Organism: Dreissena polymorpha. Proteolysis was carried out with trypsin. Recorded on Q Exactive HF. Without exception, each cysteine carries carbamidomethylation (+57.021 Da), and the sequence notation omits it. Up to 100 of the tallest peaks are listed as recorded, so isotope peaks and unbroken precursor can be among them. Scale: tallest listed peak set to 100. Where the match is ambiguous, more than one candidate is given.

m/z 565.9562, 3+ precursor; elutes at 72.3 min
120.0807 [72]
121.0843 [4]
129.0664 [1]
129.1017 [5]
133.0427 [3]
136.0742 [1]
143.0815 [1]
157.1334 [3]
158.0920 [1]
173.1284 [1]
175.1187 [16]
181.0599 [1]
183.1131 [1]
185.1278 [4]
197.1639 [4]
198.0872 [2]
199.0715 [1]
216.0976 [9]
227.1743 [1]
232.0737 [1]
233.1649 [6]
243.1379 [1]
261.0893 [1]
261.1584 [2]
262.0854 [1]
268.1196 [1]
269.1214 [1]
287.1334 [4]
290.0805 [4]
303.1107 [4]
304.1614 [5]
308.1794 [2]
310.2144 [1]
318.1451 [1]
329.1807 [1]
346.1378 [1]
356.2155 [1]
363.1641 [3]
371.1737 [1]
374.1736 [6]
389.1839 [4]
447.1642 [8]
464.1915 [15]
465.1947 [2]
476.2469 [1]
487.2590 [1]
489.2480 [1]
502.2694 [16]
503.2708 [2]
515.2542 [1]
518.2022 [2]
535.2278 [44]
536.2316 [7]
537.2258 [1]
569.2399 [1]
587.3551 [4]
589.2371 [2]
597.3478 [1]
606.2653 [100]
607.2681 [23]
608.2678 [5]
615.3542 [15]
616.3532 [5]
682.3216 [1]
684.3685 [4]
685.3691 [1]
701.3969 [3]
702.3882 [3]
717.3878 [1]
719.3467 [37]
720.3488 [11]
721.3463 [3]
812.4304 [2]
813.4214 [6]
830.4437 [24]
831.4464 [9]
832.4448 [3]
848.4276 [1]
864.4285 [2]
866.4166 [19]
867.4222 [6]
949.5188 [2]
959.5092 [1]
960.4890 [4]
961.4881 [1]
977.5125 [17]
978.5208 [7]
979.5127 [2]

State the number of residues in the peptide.
Its length is 14 residues.

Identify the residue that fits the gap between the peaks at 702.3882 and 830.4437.
The gap comes to 128.0555. The residue that fits is glutamine (Q), residue mass 128.0586.

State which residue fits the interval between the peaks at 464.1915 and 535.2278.
Here the gap is 71.0363, a match for alanine (A) with its residue mass of 71.0371.

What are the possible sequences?
KMELISQFLAACER
Est. probability: 0.99

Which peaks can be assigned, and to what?
606.2653 is y5; 120.0807 is Imm-F; 535.2278 is y4; 719.3467 is y6; 830.4437 is b7; 607.2681 is y5 isotope; 866.4166 is y7; 977.5125 is b8; 502.2694 is b4; 175.1187 is y1; 615.3542 is b5; 464.1915 is y3; 720.3488 is y6 isotope; 216.0976 is int. SQ; 831.4464 is b7 isotope; 447.1642 is y3-NH3; 978.5208 is b8 isotope; 536.2316 is y4 isotope; 867.4222 is y7 isotope; 233.1649 is int. FL-CO; 813.4214 is b7-NH3; 374.1736 is int. MEL; 616.3532 is b5 isotope; 304.1614 is y2; 608.2678 is y5 2nd isotope; 290.0805 is int. CE; 587.3551 is a5; 684.3685 is b6-H2O; 960.4890 is b8-NH3; 389.1839 is b3; 185.1278 is int. LA; 121.0843 is Imm-F isotope; 287.1334 is y2-NH3; 303.1107 is int. AAC; 133.0427 is Imm-C(cam); 721.3463 is y6 2nd isotope; 832.4448 is b7 2nd isotope; 157.1334 is int. LA-CO; 363.1641 is int. SQF; 702.3882 is b6; 518.2022 is y4-NH3; 503.2708 is b4 isotope; 589.2371 is y5-NH3; 812.4304 is b7-H2O; 465.1947 is y3 isotope; 308.1794 is b5++; 949.5188 is a8; 261.1584 is int. FL; 198.0872 is int. SQ-H2O; 371.1737 is b3-H2O; 232.0737 is int. AC; 356.2155 is int. ELI; 961.4881 is b8-NH3 isotope; 261.0893 is int. ME; 685.3691 is b6-H2O isotope; 158.0920 is y1-NH3; 487.2590 is int. MELI; 227.1743 is int. LI; 143.0815 is int. AA; 959.5092 is b8-H2O; 597.3478 is b5-H2O; 268.1196 is y4++; 848.4276 is precursor++; 476.2469 is int. ISQF; 262.0854 is int. CE-CO; 329.1807 is int. ISQ

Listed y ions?
y1, y2, y3, y4, y5, y6 and y7.